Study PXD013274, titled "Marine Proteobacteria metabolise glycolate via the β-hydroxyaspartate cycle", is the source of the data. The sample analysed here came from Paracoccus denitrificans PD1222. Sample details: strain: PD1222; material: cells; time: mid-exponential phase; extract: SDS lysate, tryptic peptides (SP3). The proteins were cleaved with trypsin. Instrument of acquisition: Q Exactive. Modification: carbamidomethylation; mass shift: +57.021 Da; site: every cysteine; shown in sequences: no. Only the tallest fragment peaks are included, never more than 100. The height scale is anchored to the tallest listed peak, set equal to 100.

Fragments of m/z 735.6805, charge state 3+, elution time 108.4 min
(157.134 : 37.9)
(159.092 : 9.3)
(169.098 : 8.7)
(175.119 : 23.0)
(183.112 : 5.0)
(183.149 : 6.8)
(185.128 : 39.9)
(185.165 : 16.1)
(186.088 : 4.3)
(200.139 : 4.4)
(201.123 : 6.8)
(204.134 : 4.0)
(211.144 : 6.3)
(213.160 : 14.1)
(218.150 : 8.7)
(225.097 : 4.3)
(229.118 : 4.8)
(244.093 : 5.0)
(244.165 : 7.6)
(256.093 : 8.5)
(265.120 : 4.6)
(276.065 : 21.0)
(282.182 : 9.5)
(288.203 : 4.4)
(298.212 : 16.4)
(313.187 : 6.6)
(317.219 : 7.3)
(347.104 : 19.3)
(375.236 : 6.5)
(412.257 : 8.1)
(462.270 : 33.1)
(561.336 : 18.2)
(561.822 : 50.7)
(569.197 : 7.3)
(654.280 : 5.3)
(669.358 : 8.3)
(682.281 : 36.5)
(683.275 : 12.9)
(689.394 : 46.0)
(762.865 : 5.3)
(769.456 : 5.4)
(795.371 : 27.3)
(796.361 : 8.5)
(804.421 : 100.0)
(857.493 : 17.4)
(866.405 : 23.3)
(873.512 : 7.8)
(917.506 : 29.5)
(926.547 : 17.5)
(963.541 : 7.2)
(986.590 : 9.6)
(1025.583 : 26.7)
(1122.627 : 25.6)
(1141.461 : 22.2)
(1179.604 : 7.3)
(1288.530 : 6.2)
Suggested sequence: SHDDNILACDFIDGAVSSLR
How sure: confident, 99%
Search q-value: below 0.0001
Protein: Uncharacterized protein (Pden_3062, A1B6J9)
Location: 131-150
Species: Paracoccus denitrificans
Stretches of unproven order: S1-H2, D3-N5, G14-A15
Annotation: 157.134 (LA-CO internal) | 175.119 (y1+) | 183.112 (SL-H2O internal) | 185.128 (LA internal) | 201.123 (SL internal) | 225.097 (b2+) | 229.118 (ID internal) | 244.093 (DGA internal) | 276.065 (CD internal) | 288.203 (y2+) | 298.212 (ILA internal) | 347.104 (ACD internal) | 375.236 (y3+) | 412.257 (NILA internal) | 462.270 (y4+) | 561.336 (y5+) | 569.197 (b5+) | 682.281 (b6+) | 689.394 (y7+) | 795.371 (b7+) | 804.421 (y8+) | 866.405 (b8+) | 917.506 (y9+) | 1141.461 (b10+) | 1179.604 (y11+) | 1288.530 (b11+)